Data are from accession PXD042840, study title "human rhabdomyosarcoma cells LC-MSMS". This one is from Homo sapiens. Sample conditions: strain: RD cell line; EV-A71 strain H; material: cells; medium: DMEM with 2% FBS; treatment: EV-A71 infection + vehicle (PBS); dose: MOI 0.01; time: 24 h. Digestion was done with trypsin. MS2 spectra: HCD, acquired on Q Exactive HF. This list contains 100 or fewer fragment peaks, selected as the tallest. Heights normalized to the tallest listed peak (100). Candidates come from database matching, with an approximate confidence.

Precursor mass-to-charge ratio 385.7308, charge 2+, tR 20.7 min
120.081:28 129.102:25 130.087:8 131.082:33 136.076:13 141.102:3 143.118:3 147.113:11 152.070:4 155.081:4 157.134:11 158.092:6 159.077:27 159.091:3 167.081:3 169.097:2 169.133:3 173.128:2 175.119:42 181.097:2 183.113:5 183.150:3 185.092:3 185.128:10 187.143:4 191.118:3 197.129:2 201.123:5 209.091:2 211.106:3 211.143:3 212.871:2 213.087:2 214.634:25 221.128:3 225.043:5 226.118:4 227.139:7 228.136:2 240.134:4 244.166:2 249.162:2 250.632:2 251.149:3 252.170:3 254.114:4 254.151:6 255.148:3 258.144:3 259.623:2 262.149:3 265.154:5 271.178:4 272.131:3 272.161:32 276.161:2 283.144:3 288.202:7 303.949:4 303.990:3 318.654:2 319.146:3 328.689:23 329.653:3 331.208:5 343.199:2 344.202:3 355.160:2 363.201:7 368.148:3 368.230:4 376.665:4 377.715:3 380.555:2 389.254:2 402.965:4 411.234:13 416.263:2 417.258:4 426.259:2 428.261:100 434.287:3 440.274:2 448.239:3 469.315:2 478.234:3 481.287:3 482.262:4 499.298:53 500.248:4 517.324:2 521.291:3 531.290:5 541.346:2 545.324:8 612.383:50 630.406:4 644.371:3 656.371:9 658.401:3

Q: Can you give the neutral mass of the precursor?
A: 769.447 Da, obtained as 2 × (m/z − 1.00728).

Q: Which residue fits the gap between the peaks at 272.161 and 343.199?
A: Measured gap 71.038 versus residue mass 71.037: a match to alanine (A).

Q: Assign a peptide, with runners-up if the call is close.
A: {"SALAPGVR": 0.99}

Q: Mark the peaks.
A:
m/z 175.119: y1
m/z 331.208: y3
m/z 428.261: y4
m/z 214.634: y4^2+
m/z 499.298: y5
m/z 612.383: y6
m/z 159.077: b2
m/z 272.161: b3
m/z 343.199: b4
m/z 158.092: y1-17
m/z 411.234: y4-17
m/z 254.151: b3-18
m/z 131.082: a2
m/z 244.166: a3
m/z 141.102: internal-AP-28
m/z 155.081: internal-PG
m/z 157.134: internal-AL-28
m/z 169.097: internal-AP
m/z 185.128: internal-AL
m/z 226.118: internal-APG

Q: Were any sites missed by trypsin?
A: No.

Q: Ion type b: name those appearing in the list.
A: b2, b3 and b4.